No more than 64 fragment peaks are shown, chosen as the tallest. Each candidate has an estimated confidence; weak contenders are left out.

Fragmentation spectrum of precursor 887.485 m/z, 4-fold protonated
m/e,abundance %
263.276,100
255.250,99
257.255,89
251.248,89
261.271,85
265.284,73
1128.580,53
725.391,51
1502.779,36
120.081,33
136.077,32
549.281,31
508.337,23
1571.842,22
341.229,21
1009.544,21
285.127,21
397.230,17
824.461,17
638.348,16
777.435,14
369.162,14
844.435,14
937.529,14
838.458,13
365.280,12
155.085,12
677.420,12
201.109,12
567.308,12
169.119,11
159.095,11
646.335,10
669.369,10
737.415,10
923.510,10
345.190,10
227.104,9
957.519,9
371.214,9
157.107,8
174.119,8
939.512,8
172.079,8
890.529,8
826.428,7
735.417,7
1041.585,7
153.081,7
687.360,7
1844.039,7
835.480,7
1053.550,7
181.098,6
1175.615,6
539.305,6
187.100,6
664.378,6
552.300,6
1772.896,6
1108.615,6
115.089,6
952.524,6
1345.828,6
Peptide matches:
1) [+304.2071]-DEPPTLNGINFSIPEGALVAVVGQVGC[+57.0215]GK[+304.2071] (probable, 90%)
Mods: a TMTpro tag on the N-terminus, carbamidomethylation on C27 and a TMTpro tag on K29
Calculated mass: 3545.9049 Da
Bonds covered: 12 of 28
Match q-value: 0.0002
From protein: Multidrug resistance-associated protein 1 (Abcc1, A0A9J7EZT7)
Residues: 684-712
Taxon: Cricetulus griseus
Measured neutral mass: 3545.911 Da
Residues whose order the peaks leave open: D1-E2, P4-T5, N7-G8, I9-F11, S12-V21, G26-C27, G28-K29
Peak identities:
* 508.34 = y2
* 725.39 = y4
* 824.46 = y5
* 952.52 = y6
* 1009.54 = y7
* 1108.62 = y8
* 549.28 = b2
* 646.34 = b3
* 844.44 = b5
* 957.52 = b6
* 1128.58 = b8
* 1502.78 = b11
* 737.42 = y12-NH3^2
* 826.43 = b5-H2O
* 939.51 = b6-H2O
* 1053.55 = b7-H2O
* 567.31 = int PEGALV
* 120.08 = Imm-F

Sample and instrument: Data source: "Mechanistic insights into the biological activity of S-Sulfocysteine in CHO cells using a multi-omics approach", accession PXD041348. The sample was prepared from Cricetulus griseus. Experimental condition: run type: fraction series; strain: CHO-K1 GS; material: cells; extract: tryptic peptides, high pH reversed-phase fraction; fraction: fraction 3. Enzyme: trypsin. Measurements were performed with timsTOF Pro as the instrument.